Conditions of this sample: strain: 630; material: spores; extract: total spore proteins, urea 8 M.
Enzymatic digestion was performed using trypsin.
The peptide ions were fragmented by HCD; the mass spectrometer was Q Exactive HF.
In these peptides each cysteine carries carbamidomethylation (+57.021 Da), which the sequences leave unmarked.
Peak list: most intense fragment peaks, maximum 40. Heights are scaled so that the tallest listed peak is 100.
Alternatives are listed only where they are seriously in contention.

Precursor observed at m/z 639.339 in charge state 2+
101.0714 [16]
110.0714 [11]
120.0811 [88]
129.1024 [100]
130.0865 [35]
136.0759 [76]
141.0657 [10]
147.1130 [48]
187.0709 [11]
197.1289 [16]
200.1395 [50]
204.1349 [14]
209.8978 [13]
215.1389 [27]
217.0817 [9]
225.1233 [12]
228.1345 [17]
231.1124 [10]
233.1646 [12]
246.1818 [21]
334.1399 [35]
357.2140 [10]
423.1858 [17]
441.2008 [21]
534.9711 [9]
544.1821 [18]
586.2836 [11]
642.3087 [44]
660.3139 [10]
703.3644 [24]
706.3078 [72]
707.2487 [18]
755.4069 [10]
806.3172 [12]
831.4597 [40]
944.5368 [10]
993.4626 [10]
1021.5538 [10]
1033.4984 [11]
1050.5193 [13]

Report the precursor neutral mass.
Take the m/z, subtract 1.00728, multiply what remains by 2, and you get 1276.663 Da.

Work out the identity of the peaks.
y1-H2O 129.1024
imm F 120.0811
y1 147.1130
y7 831.4597
b3 334.1399
y1-NH3 130.0865
y6 703.3644
y2 246.1818
b2 187.0709
y3-H2O 357.2140
y8 944.5368

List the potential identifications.
ADFIKNVDEVK
Estimated confidence: confident
Other contenders: nothing close